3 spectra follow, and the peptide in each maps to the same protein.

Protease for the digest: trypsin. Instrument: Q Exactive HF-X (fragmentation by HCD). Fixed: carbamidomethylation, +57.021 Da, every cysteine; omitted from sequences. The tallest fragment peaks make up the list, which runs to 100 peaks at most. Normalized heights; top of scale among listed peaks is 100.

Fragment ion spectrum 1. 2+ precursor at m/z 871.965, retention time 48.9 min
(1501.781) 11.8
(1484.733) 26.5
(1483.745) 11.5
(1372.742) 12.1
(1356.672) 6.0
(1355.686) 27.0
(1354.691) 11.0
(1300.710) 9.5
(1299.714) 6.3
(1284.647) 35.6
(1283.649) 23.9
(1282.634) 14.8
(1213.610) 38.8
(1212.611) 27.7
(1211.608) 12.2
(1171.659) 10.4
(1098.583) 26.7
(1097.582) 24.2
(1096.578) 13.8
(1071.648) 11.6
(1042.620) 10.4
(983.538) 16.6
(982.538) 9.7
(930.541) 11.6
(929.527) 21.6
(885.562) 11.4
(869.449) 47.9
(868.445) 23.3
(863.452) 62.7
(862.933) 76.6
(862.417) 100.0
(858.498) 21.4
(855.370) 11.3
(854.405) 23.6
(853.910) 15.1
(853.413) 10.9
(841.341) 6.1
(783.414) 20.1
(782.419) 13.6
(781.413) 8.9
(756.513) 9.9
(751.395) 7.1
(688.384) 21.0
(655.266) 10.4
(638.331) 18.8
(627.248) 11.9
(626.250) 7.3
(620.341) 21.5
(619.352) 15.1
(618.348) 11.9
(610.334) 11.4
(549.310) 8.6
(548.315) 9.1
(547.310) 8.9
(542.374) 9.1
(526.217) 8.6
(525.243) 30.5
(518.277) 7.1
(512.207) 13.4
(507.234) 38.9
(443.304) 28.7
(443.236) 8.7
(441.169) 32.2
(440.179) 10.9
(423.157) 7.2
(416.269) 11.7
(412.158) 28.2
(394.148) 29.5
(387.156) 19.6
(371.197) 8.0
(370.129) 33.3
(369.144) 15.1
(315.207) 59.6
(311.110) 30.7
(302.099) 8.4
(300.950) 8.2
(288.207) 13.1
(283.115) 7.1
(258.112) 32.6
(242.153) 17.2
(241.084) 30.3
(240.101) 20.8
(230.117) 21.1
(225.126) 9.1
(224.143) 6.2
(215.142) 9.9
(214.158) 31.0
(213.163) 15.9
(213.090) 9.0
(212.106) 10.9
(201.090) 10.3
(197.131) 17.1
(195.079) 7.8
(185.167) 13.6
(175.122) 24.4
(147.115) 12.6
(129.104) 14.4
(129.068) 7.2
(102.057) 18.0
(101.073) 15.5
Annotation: 147.115 -> y(1) | 315.207 -> y(3) | 443.304 -> y(4) | 542.374 -> y(5) | 756.513 -> y(7) | 885.562 -> y(8) | 1372.742 -> y(12) | 1501.781 -> y(13) | 751.395 -> y(13)++ | 242.153 -> b(2) | 371.197 -> b(3) | 129.104 -> y(1)-H2O | 224.143 -> b(2)-H2O | 225.126 -> b(2)-NH3 | 525.243 -> b(5)-H2O | 526.217 -> b(5)-NH3 | 655.266 -> b(6)-NH3 | 841.341 -> b(7)-NH3 | 101.073 -> a(1) | 214.158 -> a(2) | 863.452 -> prec-NH3++ | 102.057 -> Imm-E
Proposed sequence: QLEGDEWETLVKPAK (confidence 99%)

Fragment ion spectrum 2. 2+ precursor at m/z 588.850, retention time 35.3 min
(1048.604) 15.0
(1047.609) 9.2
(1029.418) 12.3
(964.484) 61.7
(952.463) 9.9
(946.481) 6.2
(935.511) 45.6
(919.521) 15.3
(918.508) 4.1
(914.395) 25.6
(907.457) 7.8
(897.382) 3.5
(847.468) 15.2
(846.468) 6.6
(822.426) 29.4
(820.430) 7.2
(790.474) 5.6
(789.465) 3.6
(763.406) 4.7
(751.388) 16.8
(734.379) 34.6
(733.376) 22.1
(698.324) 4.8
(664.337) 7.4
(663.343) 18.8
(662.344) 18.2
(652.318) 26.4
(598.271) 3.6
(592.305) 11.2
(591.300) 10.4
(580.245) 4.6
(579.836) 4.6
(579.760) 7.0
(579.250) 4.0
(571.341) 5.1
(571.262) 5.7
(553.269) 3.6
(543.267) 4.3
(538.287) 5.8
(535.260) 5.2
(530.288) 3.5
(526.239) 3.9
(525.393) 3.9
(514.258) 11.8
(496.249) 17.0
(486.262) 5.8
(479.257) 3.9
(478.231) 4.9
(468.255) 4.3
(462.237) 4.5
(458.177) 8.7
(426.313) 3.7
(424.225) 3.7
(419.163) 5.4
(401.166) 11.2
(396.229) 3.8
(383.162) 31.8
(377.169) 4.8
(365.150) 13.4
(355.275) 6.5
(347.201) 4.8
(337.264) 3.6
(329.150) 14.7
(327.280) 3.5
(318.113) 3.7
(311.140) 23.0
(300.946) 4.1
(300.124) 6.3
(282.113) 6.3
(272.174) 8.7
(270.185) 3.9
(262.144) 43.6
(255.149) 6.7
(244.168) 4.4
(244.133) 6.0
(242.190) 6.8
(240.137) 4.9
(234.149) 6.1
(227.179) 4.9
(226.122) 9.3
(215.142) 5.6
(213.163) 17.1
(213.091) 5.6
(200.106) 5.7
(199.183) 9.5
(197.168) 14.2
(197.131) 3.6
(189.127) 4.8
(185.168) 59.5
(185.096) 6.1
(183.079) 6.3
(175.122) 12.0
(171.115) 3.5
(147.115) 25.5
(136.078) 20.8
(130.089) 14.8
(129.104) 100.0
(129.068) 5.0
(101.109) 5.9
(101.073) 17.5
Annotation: 175.122 -> y(1) | 652.318 -> y(6) | 751.388 -> y(7) | 822.426 -> y(8) | 935.511 -> y(9) | 468.255 -> y(9)++ | 1048.604 -> y(10) | 242.190 -> b(2) | 355.275 -> b(3) | 426.313 -> b(4) | 733.376 -> y(7)-H2O | 337.264 -> b(3)-H2O | 101.109 -> a(1) | 327.280 -> a(3)
Proposed sequence: KIIAVGTTSMR (confidence 99%)
Apparently also in the isolation window: VIGSGTSLDTAR [z=2] - 213.163 -> b(2) | 270.185 -> b(3) | 462.237 -> y(4) | 763.406 -> y(7) | 820.430 -> y(8) | 907.457 -> y(9) | 964.484 -> y(10)

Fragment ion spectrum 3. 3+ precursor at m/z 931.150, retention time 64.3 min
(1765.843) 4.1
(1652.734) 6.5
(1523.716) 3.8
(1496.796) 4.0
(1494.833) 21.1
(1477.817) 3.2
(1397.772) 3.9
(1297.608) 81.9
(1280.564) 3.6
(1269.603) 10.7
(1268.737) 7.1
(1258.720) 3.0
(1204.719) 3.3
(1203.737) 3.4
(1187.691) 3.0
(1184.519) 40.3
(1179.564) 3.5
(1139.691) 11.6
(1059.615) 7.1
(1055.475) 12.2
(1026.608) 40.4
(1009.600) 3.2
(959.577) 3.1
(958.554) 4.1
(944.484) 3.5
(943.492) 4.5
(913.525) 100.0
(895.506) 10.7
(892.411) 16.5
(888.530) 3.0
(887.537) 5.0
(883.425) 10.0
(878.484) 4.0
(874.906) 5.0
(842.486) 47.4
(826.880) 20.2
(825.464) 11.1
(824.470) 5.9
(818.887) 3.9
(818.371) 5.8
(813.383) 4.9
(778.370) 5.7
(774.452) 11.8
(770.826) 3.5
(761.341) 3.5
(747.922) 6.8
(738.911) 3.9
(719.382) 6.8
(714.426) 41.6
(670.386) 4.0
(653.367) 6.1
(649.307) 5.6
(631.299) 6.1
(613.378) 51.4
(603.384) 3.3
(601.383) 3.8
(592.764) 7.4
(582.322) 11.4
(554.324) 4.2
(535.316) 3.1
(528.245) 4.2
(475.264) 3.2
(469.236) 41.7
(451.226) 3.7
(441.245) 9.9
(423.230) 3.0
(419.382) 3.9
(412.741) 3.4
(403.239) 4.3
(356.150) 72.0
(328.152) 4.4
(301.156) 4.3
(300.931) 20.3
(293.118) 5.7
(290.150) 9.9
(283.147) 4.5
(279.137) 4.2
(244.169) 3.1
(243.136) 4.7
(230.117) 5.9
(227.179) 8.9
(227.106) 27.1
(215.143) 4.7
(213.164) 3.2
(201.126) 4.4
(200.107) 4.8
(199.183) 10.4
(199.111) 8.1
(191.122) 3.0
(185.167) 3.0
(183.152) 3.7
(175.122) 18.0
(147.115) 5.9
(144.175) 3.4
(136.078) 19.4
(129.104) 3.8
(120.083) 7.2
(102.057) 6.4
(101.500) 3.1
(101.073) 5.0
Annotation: 175.122 -> y(1) | 290.150 -> y(2) | 403.239 -> y(3) | 613.378 -> y(5) | 714.426 -> y(6) | 842.486 -> y(7) | 913.525 -> y(8) | 1026.608 -> y(9) | 1139.691 -> y(10) | 1268.737 -> y(11) | 1397.772 -> y(12) | 1494.833 -> y(13) | 747.922 -> y(13)++ | 631.299 -> b(5) | 778.370 -> b(6) | 892.411 -> b(7) | 1055.475 -> b(8) | 528.245 -> b(8)++ | 1184.519 -> b(9) | 592.764 -> b(9)++ | 1297.608 -> b(10) | 649.307 -> b(10)++ | 1523.716 -> b(12) | 1652.734 -> b(13) | 826.880 -> b(13)++ | 1765.843 -> b(14) | 883.425 -> b(14)++ | 824.470 -> y(7)-H2O | 825.464 -> y(7)-NH3 | 412.741 -> y(7)-H2O++ | 895.506 -> y(8)-H2O | 1477.817 -> y(13)-NH3 | 738.911 -> y(13)-H2O++ | 761.341 -> b(6)-NH3 | 818.371 -> b(13)-NH3++ | 874.906 -> b(14)-NH3++ | 199.111 -> int(TP) | 199.183 -> int(LI-CO) | 200.107 -> int(AQ) | 215.143 -> int(EL-CO) | 227.106 -> int(PE) | 227.179 -> int(LI) | 230.117 -> int(QT) | 243.136 -> int(EL) | 293.118 -> int(YE) | 301.156 -> int(AQT) | 356.150 -> int(PEE) | 469.236 -> int(ELPE) | 582.322 -> int(PEELI) | 101.073 -> Imm-Q | 102.057 -> Imm-E | 120.083 -> Imm-F | 136.078 -> Imm-Y
Proposed sequence: MRVEDFNYELPEELIAQTPLLDR (confidence 99%)

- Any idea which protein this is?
  S-adenosylmethionine:tRNA ribosyltransferase-isomerase (queA, A0A1D2KIQ1, Brochothrix thermosphacta).

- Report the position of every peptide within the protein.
  MRVEDFNYELPEELIAQTPLLDR (1-23), QLEGDEWETLVKPAK (86-100), KIIAVGTTSMR (248-258).

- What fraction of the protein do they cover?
  They cover 14% of the protein, 49 of its 343 residues.